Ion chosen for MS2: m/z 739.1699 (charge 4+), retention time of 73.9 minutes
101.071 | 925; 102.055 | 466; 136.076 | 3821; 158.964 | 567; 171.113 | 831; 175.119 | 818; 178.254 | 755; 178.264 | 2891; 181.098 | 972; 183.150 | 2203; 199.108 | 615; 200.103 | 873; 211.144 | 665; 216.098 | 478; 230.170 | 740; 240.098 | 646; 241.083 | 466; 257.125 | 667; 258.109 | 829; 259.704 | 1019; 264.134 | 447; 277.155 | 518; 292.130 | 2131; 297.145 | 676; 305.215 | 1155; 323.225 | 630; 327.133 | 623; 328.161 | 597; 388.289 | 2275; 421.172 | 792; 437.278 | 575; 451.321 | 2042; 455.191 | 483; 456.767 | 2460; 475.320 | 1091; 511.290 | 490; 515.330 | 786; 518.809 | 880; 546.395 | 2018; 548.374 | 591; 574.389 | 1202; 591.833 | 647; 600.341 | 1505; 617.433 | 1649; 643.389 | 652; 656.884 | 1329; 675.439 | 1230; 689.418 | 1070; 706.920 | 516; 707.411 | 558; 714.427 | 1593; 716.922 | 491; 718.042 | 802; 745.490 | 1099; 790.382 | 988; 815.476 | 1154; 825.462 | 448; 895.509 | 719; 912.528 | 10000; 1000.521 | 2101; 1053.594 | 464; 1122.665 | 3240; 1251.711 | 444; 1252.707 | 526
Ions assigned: y1 (175.119), y4 (515.330), y5 (643.389), y6 (714.427), y7 (815.476), y8 (912.528), y8²⁺ (456.767), y10 (1122.665), y11 (1251.711), b2 (546.395), b3 (617.433), b4 (745.490), b5²⁺ (437.278), b6²⁺ (518.809), b7²⁺ (600.341), b8²⁺ (656.884), y8-NH3 (895.509), b7-NH3²⁺ (591.833), PT-CO internal (171.113), PT-H2O internal (181.098), PI-CO internal (183.150), PT internal (199.108), AQ internal (200.103), PI internal (211.144), QE-H2O internal (240.098), QQ internal (257.125), QE internal (258.109), QY-CO internal (264.134), YL internal (277.155), QY internal (292.130), YY internal (327.133), AQQ internal (328.161), YQE internal (421.172), QYY internal (455.191), PTAQL internal (511.290), immonium Q (101.071), immonium E (102.055), immonium Y (136.076), whole tag (305.215), y11 M+1 (1252.707)
Possible identities:
1. K[TMTpro]LAQQYYLVYQEPIPTAQLVQR, probability 0.95
Formula: C131[13C]7H218N32[15N]2O37; Calculated mass: 2952.6398 Da; Intensity explained: 69%; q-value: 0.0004; Protein: Proteasome subunit alpha type-2 (Psma2, P49722); Residues: 92-113; Organism: Mus musculus; Observed mass: 2952.650 Da

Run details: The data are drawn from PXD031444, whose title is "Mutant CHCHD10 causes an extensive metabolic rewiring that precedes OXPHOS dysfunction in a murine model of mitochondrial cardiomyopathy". Origin (species): Mus musculus. Sample conditions: material: heart. Protein cleavage by trypsin. MS instrument: Orbitrap Fusion Lumos | fragmentation: HCD.